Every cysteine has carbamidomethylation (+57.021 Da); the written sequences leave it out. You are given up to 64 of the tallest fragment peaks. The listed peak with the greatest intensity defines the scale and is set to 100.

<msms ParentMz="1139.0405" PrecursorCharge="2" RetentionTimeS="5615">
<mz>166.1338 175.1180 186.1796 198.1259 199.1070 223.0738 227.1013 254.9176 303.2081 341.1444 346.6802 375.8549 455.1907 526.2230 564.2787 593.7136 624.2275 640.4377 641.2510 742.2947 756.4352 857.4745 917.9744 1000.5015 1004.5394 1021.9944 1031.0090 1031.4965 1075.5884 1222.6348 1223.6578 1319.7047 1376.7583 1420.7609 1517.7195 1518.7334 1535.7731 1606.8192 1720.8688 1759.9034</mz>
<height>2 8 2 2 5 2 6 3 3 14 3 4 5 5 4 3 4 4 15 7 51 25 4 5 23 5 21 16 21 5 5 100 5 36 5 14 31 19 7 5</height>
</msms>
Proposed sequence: DTPENNADTPFAFTPENIKR
Confidence in the match: very strong, 99%
Could also be: none close
Chemical formula: C99H149N27O35
Monoisotopic mass: 2276.0709 Da
Error: -2.0 ppm
Backbone bonds with an ion: 14 of 19
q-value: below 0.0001
Source protein: NDUFV2 (MEDL_39194, A0A8S3T3R2)
Location: 37-56
Organism: Mytilus edulis
Observed mass: 2276.066 Da
Assignments:
175.1180 y1
303.2081 y2
756.4352 y6
857.4745 y7
1004.5394 y8
1075.5884 y9
1222.6348 y10
1319.7047 y11
1420.7609 y12
1535.7731 y13
1606.8192 y14
1720.8688 y15
917.9744 y16^2+
1031.0090 y18^2+
742.2947 b7
1518.7334 y13-NH3
1021.9944 y18-H2O^2+
199.1070 internal TP
227.1013 internal PE
341.1444 internal PEN
526.2230 internal PENNA
564.2787 internal PFAFT
641.2510 internal PENNAD

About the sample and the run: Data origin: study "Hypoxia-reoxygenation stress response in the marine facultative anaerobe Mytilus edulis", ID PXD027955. The biological source of the sample is Mytilus edulis. Sample details: material: digestive gland mitochondria; extract: phosphoprotein enrichment; treatment: hypoxia-reoxygenation (10 min anoxia, 15 min reoxygenation). The protein sample was treated with trypsin for digestion. What were the spectra measured on? Q Exactive.